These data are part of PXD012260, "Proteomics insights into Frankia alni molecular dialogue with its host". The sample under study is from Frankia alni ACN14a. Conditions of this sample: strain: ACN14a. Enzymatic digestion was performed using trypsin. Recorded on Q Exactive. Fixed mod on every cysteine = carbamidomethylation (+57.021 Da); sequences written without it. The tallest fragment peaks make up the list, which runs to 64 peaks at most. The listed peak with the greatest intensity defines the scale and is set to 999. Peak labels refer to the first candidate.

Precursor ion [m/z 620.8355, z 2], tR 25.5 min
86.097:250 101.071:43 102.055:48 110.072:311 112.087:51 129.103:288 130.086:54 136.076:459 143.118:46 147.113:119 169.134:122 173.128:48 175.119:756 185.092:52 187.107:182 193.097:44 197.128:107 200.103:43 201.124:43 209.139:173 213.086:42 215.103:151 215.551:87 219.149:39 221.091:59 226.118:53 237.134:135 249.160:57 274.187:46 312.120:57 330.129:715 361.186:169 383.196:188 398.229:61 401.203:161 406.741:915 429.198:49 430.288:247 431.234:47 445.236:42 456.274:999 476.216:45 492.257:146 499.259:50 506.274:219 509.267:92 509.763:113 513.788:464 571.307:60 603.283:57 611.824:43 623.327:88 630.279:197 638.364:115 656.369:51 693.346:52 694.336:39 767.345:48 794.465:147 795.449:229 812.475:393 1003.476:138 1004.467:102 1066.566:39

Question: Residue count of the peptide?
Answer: The peptide is 11 residues long.

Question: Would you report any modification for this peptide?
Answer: None.

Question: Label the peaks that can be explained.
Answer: [(175.119, "y1"), (430.288, "y3"), (812.475, "y7"), (406.741, "y7++"), (456.274, "y8++"), (513.788, "y9++"), (571.307, "y10++"), (215.103, "b2"), (330.129, "b3"), (429.198, "b4"), (794.465, "y7-H2O"), (795.449, "y7-NH3"), (398.229, "y7-NH3++"), (312.120, "b3-H2O"), (187.107, "a2"), (401.203, "a4"), (611.824, "precursor-H2O++"), (169.134, "int. VP-CO"), (197.128, "int. VP"), (638.364, "int. PVADVR"), (112.087, "immonium R-NH3")]

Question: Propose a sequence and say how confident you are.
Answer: {"VDDVPVADVRR": "very strong"}

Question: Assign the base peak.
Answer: The ion y8++ accounts for m/z 456.274: the last 8 residues (VPVADVRR), charge 2+.